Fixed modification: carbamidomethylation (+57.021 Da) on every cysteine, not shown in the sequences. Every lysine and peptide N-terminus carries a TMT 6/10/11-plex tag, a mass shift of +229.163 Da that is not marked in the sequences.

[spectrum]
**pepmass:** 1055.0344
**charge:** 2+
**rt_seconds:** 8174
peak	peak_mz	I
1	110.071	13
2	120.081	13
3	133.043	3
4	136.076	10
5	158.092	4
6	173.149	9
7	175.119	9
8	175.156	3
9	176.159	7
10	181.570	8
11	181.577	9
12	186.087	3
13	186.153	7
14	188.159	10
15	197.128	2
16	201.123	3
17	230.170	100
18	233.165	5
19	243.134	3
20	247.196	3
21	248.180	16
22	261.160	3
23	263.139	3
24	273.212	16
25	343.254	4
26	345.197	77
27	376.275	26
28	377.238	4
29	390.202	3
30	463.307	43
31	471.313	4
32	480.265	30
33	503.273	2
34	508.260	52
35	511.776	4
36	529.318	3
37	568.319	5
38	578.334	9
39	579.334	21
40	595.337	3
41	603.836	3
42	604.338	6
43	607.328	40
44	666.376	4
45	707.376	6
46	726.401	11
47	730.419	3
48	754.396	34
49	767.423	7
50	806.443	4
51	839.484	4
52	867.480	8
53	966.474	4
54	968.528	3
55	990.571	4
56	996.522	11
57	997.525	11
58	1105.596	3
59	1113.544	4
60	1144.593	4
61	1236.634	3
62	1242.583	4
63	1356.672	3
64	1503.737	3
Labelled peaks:
y1+ 376.275
y2+ 463.307
y3+ 578.334
y4+ 707.376
y5+ 806.443
y6+ 966.474
y7+ 1113.544
y8+ 1242.583
b1+ 345.197
b2+ 508.260
b3+ 607.328
b4+ 754.396
b5+ 867.480
b6+ 996.522
a2+ 480.265
a3+ 579.334
a4+ 726.401
a5+ 839.484
a6+ 968.528
int. FI-CO 233.165
int. IE 243.134
int. FI 261.160
int. YV 263.139
int. FIE 390.202
immonium F 120.081
immonium C(cam) 133.043
immonium Y 136.076
cleaved tag 230.170
b6+ iso1 997.525
Rank 1: DYVFIEFCVEDSK (confident, 99%)
Modifications: only the fixed ones | Chemical formula: C91[13C]8H147N17[15N]2O29S | Error: +0.0 ppm | Protein match: Prostaglandin E synthase 3 (Ptges3, Q9R0Q7) | Organism: Mus musculus

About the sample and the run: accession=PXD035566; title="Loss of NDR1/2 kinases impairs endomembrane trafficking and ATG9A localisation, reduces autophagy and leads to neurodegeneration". The analysed material came from Mus musculus. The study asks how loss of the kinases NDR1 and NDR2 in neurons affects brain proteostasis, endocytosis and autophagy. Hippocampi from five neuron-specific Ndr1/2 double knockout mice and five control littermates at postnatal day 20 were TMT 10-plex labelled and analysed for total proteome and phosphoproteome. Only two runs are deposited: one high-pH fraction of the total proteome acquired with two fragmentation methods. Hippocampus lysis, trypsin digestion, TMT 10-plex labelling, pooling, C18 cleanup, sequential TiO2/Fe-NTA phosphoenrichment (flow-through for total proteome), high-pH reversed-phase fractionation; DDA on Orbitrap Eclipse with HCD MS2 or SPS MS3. For digestion, trypsin was used. Instrument and fragmentation method: Orbitrap Eclipse, HCD.